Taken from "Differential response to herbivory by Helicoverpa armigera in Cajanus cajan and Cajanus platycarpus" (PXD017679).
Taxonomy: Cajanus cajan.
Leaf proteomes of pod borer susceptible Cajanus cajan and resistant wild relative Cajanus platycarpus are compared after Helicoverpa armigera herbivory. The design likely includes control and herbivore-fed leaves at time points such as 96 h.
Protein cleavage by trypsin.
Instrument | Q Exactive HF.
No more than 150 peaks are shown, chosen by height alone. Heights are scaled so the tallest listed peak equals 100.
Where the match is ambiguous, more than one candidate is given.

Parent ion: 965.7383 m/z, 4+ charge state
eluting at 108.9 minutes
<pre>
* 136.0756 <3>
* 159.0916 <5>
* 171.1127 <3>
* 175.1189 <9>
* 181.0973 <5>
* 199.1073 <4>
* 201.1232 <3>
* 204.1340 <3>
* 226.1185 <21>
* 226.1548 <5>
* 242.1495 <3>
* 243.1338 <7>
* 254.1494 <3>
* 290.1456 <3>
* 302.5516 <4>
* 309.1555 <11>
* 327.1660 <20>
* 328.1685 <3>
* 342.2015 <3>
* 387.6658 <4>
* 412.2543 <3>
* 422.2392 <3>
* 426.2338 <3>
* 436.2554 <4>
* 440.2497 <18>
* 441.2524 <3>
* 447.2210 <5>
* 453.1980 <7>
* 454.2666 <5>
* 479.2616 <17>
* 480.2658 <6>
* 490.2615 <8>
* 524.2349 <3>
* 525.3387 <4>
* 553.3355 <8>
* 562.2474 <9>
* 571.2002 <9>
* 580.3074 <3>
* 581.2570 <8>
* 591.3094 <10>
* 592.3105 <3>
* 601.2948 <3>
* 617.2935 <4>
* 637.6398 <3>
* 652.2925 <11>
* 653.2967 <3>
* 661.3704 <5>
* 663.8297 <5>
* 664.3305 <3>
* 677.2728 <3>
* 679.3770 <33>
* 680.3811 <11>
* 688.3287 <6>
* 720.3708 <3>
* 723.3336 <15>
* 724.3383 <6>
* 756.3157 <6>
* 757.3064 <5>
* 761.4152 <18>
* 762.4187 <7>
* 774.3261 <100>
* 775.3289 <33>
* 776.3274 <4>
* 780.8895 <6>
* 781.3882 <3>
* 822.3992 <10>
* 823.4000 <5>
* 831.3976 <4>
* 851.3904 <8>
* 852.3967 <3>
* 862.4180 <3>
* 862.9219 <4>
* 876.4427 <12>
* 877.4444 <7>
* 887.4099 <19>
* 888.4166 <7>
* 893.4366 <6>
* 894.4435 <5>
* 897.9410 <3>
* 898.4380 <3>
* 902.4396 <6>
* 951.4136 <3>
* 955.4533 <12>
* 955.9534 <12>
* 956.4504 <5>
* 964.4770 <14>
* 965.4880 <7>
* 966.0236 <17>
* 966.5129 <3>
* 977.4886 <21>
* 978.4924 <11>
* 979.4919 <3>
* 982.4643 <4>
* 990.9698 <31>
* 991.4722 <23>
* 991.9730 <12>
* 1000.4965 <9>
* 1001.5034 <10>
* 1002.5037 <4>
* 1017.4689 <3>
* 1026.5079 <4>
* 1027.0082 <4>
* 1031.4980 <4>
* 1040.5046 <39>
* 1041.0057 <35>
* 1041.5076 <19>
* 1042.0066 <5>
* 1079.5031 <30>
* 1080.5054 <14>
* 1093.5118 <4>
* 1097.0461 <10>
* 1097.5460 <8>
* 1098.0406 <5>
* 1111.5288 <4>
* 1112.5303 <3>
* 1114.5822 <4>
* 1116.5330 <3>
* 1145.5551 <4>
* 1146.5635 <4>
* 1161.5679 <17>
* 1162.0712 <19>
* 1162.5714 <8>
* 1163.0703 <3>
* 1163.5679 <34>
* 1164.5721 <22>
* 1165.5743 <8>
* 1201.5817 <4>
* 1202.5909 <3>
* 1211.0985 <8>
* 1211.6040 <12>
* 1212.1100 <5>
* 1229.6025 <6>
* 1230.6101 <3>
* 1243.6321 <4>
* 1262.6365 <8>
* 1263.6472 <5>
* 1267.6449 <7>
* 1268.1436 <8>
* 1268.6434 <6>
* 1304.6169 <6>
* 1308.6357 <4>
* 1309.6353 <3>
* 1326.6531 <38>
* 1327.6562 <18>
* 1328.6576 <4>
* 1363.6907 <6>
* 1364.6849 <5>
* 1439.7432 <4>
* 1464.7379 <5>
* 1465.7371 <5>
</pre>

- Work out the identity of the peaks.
  204.1340 -> y2; 447.2210 -> y4; 562.2474 -> y5; 677.2728 -> y6; 774.3261 -> y7; 387.6658 -> y7++; 887.4099 -> y8; 1000.4965 -> y9; 1229.6025 -> y11; 1326.6531 -> y12; 663.8297 -> y12++; 1439.7432 -> y13; 720.3708 -> y13++; 226.1548 -> b2; 617.2935 -> b5; 688.3287 -> b6; 851.3904 -> b7; 1079.5031 -> b9; 1304.6169 -> b11; 780.8895 -> b13++; 862.4180 -> b14++; 897.9410 -> b15++; 955.4533 -> b16++; 990.9698 -> b17++; 1040.5046 -> b18++; 1097.0461 -> b19++; 1161.5679 -> b20++; 1211.0985 -> b21++; 1267.6449 -> b22++; 756.3157 -> y7-H2O; 757.3064 -> y7-NH3; 1111.5288 -> y10-NH3; 1308.6357 -> y12-H2O; 982.4643 -> b17-NH3++; 1031.4980 -> b18-H2O++; 823.4000 -> a7; 171.1127 -> int. AV; 181.0973 -> int. PT-H2O; 199.1073 -> int. PT; 226.1185 -> int. PQ; 242.1495 -> int. QL; 243.1338 -> int. IE; 309.1555 -> int. PTQ-H2O; 327.1660 -> int. PTQ; 342.2015 -> int. VIE; 440.2497 -> int. LPTQ; 553.3355 -> int. PTQLI; 571.2002 -> int. PDDNE; 136.0756 -> Y immonium; 328.1685 -> int. PTQ M+1; 441.2524 -> int. LPTQ M+1; 664.3305 -> y12++ M+1; 775.3289 -> y7 M+1; 776.3274 -> y7 M+2; 781.3882 -> b13++ M+1; 852.3967 -> b7 M+1; 862.9219 -> b14++ M+1; 888.4166 -> y8 M+1; 898.4380 -> b15++ M+1; 955.9534 -> b16++ M+1; 956.4504 -> b16++ M+2; 991.4722 -> b17++ M+1; 991.9730 -> b17++ M+2; 1001.5034 -> y9 M+1; 1002.5037 -> y9 M+2; 1041.0057 -> b18++ M+1; 1041.5076 -> b18++ M+2; 1042.0066 -> b18++ M+3; 1080.5054 -> b9 M+1; 1097.5460 -> b19++ M+1; 1098.0406 -> b19++ M+2; 1112.5303 -> y10-NH3 M+1; 1162.0712 -> b20++ M+1; 1162.5714 -> b20++ M+2; 1163.0703 -> b20++ M+3; 1211.6040 -> b21++ M+1; 1212.1100 -> b21++ M+2; 1230.6101 -> y11 M+1; 1268.1436 -> b22++ M+1; 1268.6434 -> b22++ M+2; 1309.6353 -> y12-H2O M+1; 1327.6562 -> y12 M+1; 1328.6576 -> y12 M+2

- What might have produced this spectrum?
  KPDFEAYIDPQKQYADAVIEVLPTQLIPDDNEGK (secure)

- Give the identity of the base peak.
  m/z 774.3261 is due to y7, that is, the last 7 residues (PDDNEGK), charge 1+.

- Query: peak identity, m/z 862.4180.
  It is b14++ at m/z 862.4180: the first 14 residues (KPDFEAYIDPQKQY), charge 2+.

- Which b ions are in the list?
  b2, b5, b6, b7, b9, b11, b13, b14, b15, b16, b17, b18, b19, b20, b21 and b22.

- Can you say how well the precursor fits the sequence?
  The computed m/z is 965.7374; the error is therefore +1.0 ppm.